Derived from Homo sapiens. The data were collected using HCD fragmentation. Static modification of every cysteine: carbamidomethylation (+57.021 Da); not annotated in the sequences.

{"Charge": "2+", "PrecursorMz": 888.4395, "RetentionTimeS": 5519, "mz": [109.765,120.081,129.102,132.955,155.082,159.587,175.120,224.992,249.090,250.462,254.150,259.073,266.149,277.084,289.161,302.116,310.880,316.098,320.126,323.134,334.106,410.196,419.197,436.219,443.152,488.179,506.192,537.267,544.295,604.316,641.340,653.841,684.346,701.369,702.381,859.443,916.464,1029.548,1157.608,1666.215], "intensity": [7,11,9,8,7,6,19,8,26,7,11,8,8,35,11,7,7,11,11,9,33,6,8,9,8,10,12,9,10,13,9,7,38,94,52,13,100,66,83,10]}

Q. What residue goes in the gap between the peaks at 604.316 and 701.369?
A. A difference of 97.053 is observed; it matches proline (P), residue mass 97.053.

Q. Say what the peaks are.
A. 120.081 [immonium F], 155.082 [b2-H2O], 175.120 [y1], 249.090 [int(TM[Oxidation])], 259.073 [int(M[Oxidation]E-H2O)], 266.149 [int(PPA)], 277.084 [int(M[Oxidation]E)], 289.161 [y2], 302.116 [b3-H2O], 316.098 [int(M[Oxidation]EG-H2O)], 320.126 [b3], 334.106 [int(M[Oxidation]EG)], 419.197 [y3-NH3], 488.179 [b5-H2O], 506.192 [b5], 604.316 [y5], 684.346 [y6-NH3], 701.369 [y6], 859.443 [y8], 916.464 [y9], 1029.548 [y10], 1157.608 [y12]

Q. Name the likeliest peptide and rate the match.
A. ATM[Oxidation]EGIGAIGGTPPAFNR
Match probability: 99%

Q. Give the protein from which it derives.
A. Non-POU domain-containing octamer-binding protein (NONO, Q15233), residues 439 to 456.

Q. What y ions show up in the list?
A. y1, y2, y5, y6, y8, y9, y10 and y12.